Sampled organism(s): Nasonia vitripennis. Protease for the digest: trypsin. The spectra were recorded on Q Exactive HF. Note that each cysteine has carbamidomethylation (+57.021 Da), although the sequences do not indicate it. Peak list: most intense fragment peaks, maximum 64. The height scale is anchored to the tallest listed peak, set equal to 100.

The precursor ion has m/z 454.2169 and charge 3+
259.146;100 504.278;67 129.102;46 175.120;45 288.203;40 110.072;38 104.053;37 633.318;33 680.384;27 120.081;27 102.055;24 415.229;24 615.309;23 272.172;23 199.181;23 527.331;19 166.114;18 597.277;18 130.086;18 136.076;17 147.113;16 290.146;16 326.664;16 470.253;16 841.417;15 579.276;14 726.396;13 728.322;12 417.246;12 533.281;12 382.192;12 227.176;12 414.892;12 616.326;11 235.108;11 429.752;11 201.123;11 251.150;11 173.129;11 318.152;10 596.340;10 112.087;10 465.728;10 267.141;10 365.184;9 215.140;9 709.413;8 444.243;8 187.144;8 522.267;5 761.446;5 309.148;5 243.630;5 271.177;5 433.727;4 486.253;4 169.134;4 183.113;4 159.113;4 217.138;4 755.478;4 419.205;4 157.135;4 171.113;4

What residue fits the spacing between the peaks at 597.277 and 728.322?
Observed difference: 131.045. Matching residue: methionine (M). Residue mass: 131.040.

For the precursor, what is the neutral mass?
(m/z − 1.00728) × 3 = 1359.629 Da.

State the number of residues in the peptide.
The peptide has 11 residues.

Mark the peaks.
175.120 (y1 +R); 288.203 (y2 +I); 417.246 (y3 +E); 504.278 (y4 +S); 633.318 (y5 +E); 615.309 (y10^2+); 382.192 (b3 +MIH); 597.277 (b5 +SQ); 728.322 (b6 +M); 271.177 (y2-17); 579.276 (b5-18); 217.138 (a2); 102.055 (imm E); 104.053 (imm M); 110.072 (imm H); 112.087 (imm R-17)

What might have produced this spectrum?
  MIHSQMESEIR | 0.99